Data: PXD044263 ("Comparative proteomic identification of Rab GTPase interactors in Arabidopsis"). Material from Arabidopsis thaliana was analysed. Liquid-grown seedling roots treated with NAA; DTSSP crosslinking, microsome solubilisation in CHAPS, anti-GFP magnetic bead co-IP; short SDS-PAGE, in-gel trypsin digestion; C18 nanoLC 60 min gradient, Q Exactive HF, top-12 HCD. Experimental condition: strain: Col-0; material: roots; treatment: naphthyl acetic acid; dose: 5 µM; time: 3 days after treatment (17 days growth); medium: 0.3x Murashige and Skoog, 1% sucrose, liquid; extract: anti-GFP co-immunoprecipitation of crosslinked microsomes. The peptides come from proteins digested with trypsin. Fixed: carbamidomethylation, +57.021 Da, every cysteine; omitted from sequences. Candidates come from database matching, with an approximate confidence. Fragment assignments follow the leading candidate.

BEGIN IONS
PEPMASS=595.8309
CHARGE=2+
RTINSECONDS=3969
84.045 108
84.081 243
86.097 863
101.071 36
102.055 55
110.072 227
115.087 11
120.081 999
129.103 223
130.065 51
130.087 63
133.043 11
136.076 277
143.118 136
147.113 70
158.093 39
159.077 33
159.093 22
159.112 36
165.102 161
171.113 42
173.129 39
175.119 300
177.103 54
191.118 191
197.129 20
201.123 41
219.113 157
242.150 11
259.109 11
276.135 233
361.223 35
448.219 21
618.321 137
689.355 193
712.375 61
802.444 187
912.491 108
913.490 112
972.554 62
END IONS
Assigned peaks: 175.119 -> y1, 448.219 -> y4, 618.321 -> y6, 689.355 -> y7, 802.444 -> y8, 972.554 -> y10, 219.113 -> b2, 276.135 -> b3, 158.093 -> y1-17, 191.118 -> a2, 143.118 -> internal-GI-28, 159.077 -> internal-AS, 171.113 -> internal-GI, 242.150 -> internal-LAG, 86.097 -> immonium L/I, 120.081 -> immonium F
Possible peptides:
* AFGILAGLASDR (99%)
Modified residues: none | Calculated monoisotopic mass: 1189.6455 Da | Precursor error: +1.4 ppm | Intensity explained: 63% | Precursor neutral mass: 1189.647 Da